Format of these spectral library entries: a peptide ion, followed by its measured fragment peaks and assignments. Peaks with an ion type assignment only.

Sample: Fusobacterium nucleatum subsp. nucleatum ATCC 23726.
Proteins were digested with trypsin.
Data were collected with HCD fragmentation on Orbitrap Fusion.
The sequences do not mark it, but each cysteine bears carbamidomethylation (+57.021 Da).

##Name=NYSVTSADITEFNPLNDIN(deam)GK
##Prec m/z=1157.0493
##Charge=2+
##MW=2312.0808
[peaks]
201.1233 : 12% [internal-VT]
204.1344 : 29% [y_2]
215.1393 : 13% [internal-IT]
250.1189 : 58% [a_2]
261.0874 : 13% [b_2-NH3]
270.1453 : 10% [internal-SVT-H2O]
278.1138 : 70% [b_2]
288.1560 : 10% [internal-SVT]
319.1618 : 22% [y_3]
325.1873 : 11% [internal-NPL]
347.1358 : 100% [b_3-H2O]
365.1464 : 20% [b_3]
375.1522 : 17% [internal-TSAD]
432.2462 : 14% [y_4]
440.2149 : 28% [internal-PLND]
446.2046 : 19% [b_4-H2O]
547.2731 : 20% [y_5]
553.3008 : 13% [internal-PLNDI]
661.3173 : 31% [y_6]
668.3278 : 25% [internal-PLNDIN(deam)]
853.4418 : 11% [y_8-H2O]
854.4355 : 11% [y_8-NH3]
871.4553 : 85% [y_8]
985.4970 : 26% [y_9]
1132.5677 : 18% [y_10]
1362.6592 : 21% [y_12]
Confidence: 99%